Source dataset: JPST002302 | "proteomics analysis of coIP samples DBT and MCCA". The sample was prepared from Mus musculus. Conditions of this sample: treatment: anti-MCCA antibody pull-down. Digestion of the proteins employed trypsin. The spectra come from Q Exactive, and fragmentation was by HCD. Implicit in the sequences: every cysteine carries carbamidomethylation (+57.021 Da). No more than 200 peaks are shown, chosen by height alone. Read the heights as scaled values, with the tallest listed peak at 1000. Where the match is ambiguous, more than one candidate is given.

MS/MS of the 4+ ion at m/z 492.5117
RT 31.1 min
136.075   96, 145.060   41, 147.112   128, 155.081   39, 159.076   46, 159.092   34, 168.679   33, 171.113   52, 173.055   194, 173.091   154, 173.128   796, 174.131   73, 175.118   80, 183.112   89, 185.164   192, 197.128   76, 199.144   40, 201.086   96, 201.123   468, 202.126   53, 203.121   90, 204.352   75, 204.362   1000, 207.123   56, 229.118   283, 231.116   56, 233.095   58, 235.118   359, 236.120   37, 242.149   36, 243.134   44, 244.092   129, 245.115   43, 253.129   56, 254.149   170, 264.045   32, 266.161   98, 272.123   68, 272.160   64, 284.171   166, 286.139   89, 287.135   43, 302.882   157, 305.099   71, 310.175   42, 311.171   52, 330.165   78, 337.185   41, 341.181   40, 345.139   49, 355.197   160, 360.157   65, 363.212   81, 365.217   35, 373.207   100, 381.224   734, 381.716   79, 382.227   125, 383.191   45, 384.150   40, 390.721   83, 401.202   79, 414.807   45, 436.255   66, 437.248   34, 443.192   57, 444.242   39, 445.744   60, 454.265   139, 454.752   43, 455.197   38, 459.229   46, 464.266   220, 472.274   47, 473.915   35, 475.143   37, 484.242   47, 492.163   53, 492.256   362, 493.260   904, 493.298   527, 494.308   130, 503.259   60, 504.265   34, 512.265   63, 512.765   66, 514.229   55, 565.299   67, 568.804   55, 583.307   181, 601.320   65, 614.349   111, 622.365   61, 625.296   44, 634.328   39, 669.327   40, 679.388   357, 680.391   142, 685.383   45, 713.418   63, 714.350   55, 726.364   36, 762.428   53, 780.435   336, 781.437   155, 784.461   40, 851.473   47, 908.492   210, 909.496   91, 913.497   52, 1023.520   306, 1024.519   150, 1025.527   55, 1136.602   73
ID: SIATVEMVIDGATGQLPHK [almost certain]
Mods: none
Elemental formula: C85H143N23O28S
Error: -0.8 ppm
Species: Mus musculus
Neutral mass: 1966.018 Da
Ions assigned:
145.060 int(DG-CO)
147.112 y1
155.081 int(AT-H2O)
159.076 int(TG)
173.055 int(DG)
173.091 int(AT)
173.128 a2
174.131 a2 isotope
183.112 b2-H2O
201.123 b2
202.126 b2 isotope
203.121 int(MV-CO)
207.123 int(PH-CO)
229.118 int(VE)
231.116 int(MV)
235.118 int(PH)
236.120 int(PH) isotope
242.149 int(QL)
244.092 int(DGA)
254.149 b3-H2O
266.161 y2-H2O
272.160 b3
284.171 y2
286.139 int(IDG)
287.135 int(TGQ)
330.165 int(TVE)
345.139 int(DGAT)
355.197 b4-H2O
360.157 int(VEM)
363.212 y3-H2O
373.207 b4
381.224 y3
381.716 y7-H2O++
382.227 y3 isotope
390.721 y7++
401.202 int(ATVE)
445.744 y9-H2O++
454.265 b5-H2O
454.752 y9++
459.229 int(VEMV)
472.274 b5
494.308 y4
503.259 y10-H2O++
512.265 y10++
512.765 y10++ isotope
568.804 y11++
583.307 b6-H2O
601.320 b6
622.365 y5
679.388 y6
680.391 y6 isotope
714.350 b7-H2O
762.428 y7-H2O
780.435 y7
781.437 y7 isotope
851.473 y8
908.492 y9
909.496 y9 isotope
1023.520 y10
1024.519 y10 isotope
1025.527 y10 2nd isotope
1136.602 y11